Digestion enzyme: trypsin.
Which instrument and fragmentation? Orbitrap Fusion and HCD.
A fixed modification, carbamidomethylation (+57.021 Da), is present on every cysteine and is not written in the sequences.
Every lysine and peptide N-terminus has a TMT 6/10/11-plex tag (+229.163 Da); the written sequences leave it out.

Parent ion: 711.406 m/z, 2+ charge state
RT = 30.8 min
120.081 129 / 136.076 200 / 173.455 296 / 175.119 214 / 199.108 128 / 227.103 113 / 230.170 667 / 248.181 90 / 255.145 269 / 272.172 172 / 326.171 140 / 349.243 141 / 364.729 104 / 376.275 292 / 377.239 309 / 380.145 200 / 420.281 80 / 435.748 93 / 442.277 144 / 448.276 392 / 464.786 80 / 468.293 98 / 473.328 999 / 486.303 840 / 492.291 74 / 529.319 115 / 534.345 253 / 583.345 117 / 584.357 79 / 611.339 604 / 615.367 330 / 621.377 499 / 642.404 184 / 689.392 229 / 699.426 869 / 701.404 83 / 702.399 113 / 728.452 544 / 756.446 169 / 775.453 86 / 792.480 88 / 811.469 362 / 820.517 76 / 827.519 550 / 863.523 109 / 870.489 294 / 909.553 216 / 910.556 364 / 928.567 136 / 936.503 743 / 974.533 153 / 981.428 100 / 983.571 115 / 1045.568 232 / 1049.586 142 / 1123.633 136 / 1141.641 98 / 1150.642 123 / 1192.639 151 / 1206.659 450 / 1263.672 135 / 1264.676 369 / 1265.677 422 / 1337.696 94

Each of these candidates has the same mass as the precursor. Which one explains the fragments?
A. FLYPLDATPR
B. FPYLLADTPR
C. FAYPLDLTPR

Option: C; peptide: FAYPLDLTPR. Counting the matched b and y ions gives 7 for A, 7 for B and 12 for C.

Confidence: 99%
Ions assigned: 120.08 immonium F | 136.08 immonium Y | 175.12 y1 | 230.17 whole tag | 255.15 y2-NH3 | 272.17 y2 | 326.17 int PLD | 349.24 a1 | 377.24 b1 | 420.28 a2 | 448.28 b2 | 468.29 y4-H2O | 486.30 y4 | 583.35 a3 | 611.34 b3 | 702.40 p-H2O(2+) | 811.47 y7 | 936.50 b6 | 974.53 y8 | 1045.57 y9 | 1049.59 b7 | 1150.64 b8